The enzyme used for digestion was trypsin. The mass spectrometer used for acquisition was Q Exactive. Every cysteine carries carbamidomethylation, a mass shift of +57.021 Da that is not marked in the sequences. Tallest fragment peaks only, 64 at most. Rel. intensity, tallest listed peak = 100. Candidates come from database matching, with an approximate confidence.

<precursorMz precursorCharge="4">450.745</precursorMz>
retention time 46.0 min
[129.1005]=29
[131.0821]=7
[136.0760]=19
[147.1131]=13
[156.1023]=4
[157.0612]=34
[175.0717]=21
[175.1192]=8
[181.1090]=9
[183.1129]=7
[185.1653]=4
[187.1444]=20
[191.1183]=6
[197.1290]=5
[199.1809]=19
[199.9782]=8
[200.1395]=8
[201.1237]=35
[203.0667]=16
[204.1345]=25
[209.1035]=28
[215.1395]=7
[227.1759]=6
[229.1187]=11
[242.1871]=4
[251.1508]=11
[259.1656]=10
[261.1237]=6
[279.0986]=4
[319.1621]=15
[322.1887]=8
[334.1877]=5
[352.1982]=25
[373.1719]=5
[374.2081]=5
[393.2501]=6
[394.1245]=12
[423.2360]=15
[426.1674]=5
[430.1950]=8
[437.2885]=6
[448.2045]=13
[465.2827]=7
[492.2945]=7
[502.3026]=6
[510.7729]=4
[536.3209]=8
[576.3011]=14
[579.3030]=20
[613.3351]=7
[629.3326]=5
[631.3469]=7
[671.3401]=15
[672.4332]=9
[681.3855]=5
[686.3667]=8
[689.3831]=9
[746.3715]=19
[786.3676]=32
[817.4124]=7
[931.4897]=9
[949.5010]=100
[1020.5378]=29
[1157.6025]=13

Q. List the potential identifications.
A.
1. SDIITLHAPYIKEN[+0.9840]GK (confidence 99%)

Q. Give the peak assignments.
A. 147.1131 y1, 204.1345 y2, 319.1621 y3, 448.2045 y4, 576.3011 y5, 689.3831 y6, 949.5010 y8, 1020.5378 y9, 510.7729 y9++, 1157.6025 y10, 579.3030 y10++, 686.3667 y12++, 203.0667 b2, 430.1950 y4-H2O, 931.4897 y8-H2O, 175.0717 a2, 322.1887 LHA internal, 334.1877 TLH-H2O internal, 352.1982 TLH internal, 373.1719 KEN[+0.9840] internal, 374.2081 PYI internal, 423.2360 TLHA internal, 465.2827 ITLH internal, 502.3026 PYIK internal, 631.3469 PYIKE internal, 746.3715 PYIKEN[+0.9840] internal, 136.0760 imm Y

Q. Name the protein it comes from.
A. 4-phosphoerythronate dehydrogenase (pdxB, A0A0B7GX89, Treponema phagedenis), residues 199 to 214.

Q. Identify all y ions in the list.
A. y1, y2, y3, y4, y5, y6, y8, y9, y10 and y12.